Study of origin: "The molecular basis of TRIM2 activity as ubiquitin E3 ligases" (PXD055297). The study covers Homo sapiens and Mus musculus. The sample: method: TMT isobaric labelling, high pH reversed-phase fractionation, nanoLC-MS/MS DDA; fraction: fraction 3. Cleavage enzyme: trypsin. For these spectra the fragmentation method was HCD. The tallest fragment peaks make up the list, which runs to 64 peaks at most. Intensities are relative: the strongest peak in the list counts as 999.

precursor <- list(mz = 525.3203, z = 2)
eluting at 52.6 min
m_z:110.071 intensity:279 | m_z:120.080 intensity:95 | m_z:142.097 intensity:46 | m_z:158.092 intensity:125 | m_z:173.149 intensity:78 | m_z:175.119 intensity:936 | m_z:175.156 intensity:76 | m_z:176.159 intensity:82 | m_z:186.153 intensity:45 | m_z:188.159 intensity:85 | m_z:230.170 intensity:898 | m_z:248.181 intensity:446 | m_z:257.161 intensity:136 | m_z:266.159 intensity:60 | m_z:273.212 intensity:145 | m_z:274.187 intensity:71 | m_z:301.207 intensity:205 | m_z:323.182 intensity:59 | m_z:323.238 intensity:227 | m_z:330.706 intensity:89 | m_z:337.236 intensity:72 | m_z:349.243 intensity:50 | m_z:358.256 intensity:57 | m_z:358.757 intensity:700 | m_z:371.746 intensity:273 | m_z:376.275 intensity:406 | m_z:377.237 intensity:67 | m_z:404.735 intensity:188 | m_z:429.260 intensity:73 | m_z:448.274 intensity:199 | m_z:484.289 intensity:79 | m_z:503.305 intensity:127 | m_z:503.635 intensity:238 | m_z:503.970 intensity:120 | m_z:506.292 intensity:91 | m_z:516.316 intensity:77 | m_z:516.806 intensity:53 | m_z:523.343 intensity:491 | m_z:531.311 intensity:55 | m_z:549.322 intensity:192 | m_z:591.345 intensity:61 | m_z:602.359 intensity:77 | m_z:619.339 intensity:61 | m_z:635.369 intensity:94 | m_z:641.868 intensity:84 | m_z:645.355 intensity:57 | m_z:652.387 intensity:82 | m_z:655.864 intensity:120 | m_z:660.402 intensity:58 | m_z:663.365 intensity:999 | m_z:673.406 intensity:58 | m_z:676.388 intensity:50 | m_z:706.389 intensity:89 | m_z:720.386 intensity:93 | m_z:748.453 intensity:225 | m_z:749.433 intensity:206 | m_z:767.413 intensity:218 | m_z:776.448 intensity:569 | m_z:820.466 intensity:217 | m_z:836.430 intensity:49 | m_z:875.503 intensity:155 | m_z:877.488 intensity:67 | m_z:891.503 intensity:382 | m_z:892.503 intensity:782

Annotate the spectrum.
[(175.119, "y1 +R"), (274.187, "y2 +V"), (602.359, "y5 +TNL"), (749.433, "y6 +F"), (301.207, "b1 +[+229.1629]-A"), (448.274, "b2 +F"), (549.322, "b3 +T"), (663.365, "b4 +N"), (776.448, "b5 +L"), (158.092, "y1-NH3"), (257.161, "y2-NH3"), (484.289, "y4-NH3"), (531.311, "b3-H2O"), (645.355, "b4-H2O"), (273.212, "a1"), (635.369, "a4"), (748.453, "a5"), (516.316, "precursor-H2O++"), (516.806, "precursor-NH3++"), (120.080, "imm F"), (230.170, "whole tag")]

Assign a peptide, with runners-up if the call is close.
[+229.1629]-AFTNLVR
Confidence: near certain, 99%

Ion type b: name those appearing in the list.
b1, b2, b3, b4 and b5.